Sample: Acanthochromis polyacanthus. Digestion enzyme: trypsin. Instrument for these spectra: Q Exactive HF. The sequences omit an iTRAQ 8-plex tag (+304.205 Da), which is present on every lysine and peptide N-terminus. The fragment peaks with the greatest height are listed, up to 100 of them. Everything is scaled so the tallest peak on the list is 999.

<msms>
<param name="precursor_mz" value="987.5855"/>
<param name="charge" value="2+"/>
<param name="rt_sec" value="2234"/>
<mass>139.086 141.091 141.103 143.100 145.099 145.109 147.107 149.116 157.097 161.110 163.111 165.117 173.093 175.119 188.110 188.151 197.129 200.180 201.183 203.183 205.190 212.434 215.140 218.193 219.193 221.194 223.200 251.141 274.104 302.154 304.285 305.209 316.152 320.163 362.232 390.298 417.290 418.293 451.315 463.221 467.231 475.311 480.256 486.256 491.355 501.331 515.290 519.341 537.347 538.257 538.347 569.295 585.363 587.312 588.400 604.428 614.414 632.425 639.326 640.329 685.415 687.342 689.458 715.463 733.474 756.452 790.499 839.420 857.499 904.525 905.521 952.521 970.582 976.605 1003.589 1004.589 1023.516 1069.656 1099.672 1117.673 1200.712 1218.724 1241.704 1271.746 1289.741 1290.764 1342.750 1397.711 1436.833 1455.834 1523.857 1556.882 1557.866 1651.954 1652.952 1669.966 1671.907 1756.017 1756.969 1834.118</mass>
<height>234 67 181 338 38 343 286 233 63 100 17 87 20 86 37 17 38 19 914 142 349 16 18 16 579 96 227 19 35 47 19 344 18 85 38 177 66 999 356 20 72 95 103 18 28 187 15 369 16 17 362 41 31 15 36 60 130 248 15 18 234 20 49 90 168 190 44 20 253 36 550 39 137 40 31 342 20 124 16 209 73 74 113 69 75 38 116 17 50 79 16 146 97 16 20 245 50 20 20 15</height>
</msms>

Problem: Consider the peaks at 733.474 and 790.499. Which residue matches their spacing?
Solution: For a gap of 57.025, the match is glycine (G), with residue mass 57.021.

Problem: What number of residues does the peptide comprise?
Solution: Peptide length = 13 residues.

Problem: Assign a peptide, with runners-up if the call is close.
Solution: LTLTGDVITAFSK
Match confidence: 99%

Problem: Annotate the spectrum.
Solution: 173.093 int TA; 197.129 int TL-H2O; 215.140 int TL; 274.104 int TGD; 305.209 intact tag; 390.298 a_1; 418.293 b_1; 451.315 y_1; 501.331 b_2-H2O; 519.341 b_2; 538.347 y_2; 604.428 a_3; 614.414 b_3-H2O; 632.425 b_3; 685.415 y_3; 715.463 b_4-H2O; 733.474 b_4; 756.452 y_4; 790.499 b_5; 857.499 y_5; 905.521 b_6; 970.582 y_6; 1004.589 b_7; 1069.656 y_7; 1099.672 b_8-H2O; 1117.673 b_8; 1200.712 b_9-H2O; 1218.724 b_9; 1241.704 y_9; 1271.746 b_10-H2O; 1289.741 b_10; 1342.750 y_10; 1436.833 b_11; 1455.834 y_11; 1523.857 b_12; 1556.882 y_12

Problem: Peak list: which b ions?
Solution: b1, b2, b3, b4, b5, b6, b7, b8, b9, b10, b11 and b12.